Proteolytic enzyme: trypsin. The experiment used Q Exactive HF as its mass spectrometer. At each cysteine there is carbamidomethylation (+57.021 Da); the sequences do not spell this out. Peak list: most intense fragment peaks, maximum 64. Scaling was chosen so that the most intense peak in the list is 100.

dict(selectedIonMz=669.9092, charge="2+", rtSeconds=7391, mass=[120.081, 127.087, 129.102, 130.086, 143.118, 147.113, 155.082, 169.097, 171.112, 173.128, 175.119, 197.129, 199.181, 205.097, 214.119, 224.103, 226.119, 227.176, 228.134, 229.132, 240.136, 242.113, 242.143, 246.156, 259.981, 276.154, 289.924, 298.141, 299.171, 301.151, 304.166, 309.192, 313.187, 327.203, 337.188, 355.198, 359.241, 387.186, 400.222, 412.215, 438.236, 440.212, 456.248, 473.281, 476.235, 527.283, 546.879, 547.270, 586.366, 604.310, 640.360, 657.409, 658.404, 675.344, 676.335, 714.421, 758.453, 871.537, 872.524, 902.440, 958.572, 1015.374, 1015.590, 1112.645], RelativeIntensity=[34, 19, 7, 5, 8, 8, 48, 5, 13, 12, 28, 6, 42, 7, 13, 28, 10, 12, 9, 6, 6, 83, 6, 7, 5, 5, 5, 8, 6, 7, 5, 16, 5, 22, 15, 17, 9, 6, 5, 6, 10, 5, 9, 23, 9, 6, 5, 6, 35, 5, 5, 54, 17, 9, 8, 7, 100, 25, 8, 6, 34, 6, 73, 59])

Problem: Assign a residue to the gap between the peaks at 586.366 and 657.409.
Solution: The observed gap, 71.043, agrees with the residue mass of alanine (A), 71.037.

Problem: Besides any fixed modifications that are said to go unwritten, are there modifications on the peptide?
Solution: Nope.

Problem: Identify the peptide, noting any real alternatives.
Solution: ILPGSLTALNLAR
Estimated probability: 0.99
Alternatives: nothing close

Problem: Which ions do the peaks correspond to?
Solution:
PG-CO internal 127.087
PG internal 155.082
y1 175.119
a2 199.181
PGS-H2O internal 224.103
b2 227.176
LN internal 228.134
y2-NH3 229.132
PGS internal 242.113
y2 246.156
ALN internal 299.171
LPGS internal 355.198
y3 359.241
TALN internal 400.222
PGSLT internal 456.248
y4 473.281
PGSLTA internal 527.283
y5 586.366
y6 657.409
y7 758.453
y8 871.537
y9 958.572
y10 1015.590
y11 1112.645

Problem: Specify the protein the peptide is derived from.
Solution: Hydrolase (PMI0600, B4ESU0, Proteus mirabilis), residues 21 to 33.

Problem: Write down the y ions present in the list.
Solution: y1, y2, y3, y4, y5, y6, y7, y8, y9, y10 and y11.

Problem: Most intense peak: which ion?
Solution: At m/z 758.453: y7, corresponding to the last 7 residues (TALNLAR), charge 1+.

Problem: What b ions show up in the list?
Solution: b2.